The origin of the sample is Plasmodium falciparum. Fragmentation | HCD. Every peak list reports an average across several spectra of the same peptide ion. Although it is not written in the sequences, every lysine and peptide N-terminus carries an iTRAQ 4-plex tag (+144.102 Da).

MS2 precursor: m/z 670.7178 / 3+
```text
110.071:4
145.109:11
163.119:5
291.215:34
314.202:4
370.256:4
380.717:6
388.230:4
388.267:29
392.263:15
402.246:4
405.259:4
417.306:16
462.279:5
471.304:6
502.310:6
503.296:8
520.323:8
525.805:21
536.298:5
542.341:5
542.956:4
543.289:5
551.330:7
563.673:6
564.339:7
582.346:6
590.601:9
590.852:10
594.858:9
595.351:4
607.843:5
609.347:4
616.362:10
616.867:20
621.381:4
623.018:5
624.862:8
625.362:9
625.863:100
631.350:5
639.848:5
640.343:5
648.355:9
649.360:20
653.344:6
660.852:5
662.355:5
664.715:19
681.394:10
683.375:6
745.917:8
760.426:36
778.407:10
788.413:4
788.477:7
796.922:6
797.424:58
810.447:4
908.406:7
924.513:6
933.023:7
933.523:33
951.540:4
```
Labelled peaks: 291.215 [y1] | 392.263 [y2] | 520.323 [y3] | 649.360 [y4] | 778.407 [y5] | 525.805 [y6^2+] | 582.346 [y7^2+] | 625.863 [y8^2+] | 683.375 [y9^2+] | 797.424 [y11^2+] | 417.306 [b1] | 760.426 [b4] | 380.717 [b4^2+] | 616.867 [b7^2+] | 681.394 [b8^2+] | 745.917 [b9^2+] | 502.310 [y3-18] | 503.296 [y3-17] | 631.350 [y4-18] | 788.413 [y11-18^2+] | 664.715 [precursor-18^3+] | 402.246 [int KE] | 145.109 [intact tag]
Proposed peptides: {"KPMDSIKEEQTK": "very high, 99%"}
Elemental formula: C76[13C]12H152N20[15N]4O26S | Theoretical neutral mass: 2009.1314 Da | Backbone bonds with an ion: 10 of 11 | Order not fixed by the main ion series: P2-M3